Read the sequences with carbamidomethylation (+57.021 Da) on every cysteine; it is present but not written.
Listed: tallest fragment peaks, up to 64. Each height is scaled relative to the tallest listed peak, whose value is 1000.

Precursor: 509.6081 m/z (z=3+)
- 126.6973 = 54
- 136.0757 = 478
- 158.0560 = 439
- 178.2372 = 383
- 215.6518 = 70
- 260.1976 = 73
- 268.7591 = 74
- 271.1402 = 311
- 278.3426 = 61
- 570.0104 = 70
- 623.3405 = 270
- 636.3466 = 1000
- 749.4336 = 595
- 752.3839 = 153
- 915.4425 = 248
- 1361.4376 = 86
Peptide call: LSLAQVYEAEYLK
Estimated confidence: 90%
Modified residues: none | Elemental formula: C71H111N15O22 | Explained intensity: 28% | Backbone bonds with an ion: 4 of 12 | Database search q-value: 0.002 | Neutral mass: 1525.802 Da | Residues the ladder does not order: L1-V6, A9-Y11, L12-K13
Matched peaks: 136.08 -> imm Y; 260.20 -> y_2; 623.34 -> y_5; 752.38 -> y_6; 915.44 -> y_7

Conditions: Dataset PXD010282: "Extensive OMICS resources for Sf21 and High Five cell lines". The study covers Spodoptera frugiperda and Trichoplusia ni. Conditions of this sample: strain: High Five; material: cells; extract: tryptic peptides, high pH reversed-phase prefractionated; method: MaxQuant Andromeda peak list, HCD FTMS. The digest was prepared with trypsin. Multiply charged fragments may be listed at their singly charged m/z, since the data were charge-deconvoluted.